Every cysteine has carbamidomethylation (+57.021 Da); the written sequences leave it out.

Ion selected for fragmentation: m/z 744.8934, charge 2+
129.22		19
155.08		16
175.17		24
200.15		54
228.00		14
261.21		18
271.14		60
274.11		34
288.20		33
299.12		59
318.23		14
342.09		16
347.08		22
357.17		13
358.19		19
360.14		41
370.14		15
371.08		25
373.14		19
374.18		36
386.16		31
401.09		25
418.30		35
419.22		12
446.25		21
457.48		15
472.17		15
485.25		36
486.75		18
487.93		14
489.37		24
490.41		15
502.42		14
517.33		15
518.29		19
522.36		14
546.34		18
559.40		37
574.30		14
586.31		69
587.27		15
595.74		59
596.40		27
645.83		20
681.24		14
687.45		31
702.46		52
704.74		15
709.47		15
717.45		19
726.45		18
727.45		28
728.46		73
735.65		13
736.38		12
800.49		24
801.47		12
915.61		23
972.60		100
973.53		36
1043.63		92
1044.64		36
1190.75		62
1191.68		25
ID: AGAVFAGDLTPDKAR, firm
PTMs: none; Chemical formula: C65H105N19O21; Calculated mass: 1487.7732 Da; Order taken from the database: K13-A14
Fragment ions:
129.22,b2
175.17,y1
200.15,b3
299.12,b4
374.18,y3
401.09,y7^2
418.30,a5
446.25,b5
486.75,y9^2
489.37,y4
517.33,b6
522.36,y10^2
574.30,b7
586.31,y5
587.27,y5 iso1
595.74,y11^2
681.24,y13^2
687.45,y6
709.47,y14^2
800.49,y7
801.47,y7 iso1
915.61,y8
972.60,y9
973.53,y9 iso1
1043.63,y10
1044.64,y10 iso1
1190.75,y11
1191.68,y11 iso1

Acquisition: Origin (species): Methylorubrum extorquens PA1. Sample conditions: strain: PA1; material: bacterial cells; setting: in planta (Arabidopsis thaliana phyllosphere). Protease: trypsin. Which instrument and fragmentation? Orbitrap Fusion and HCD. Low-resolution MS/MS; allow 0.5 m/z on fragment masses.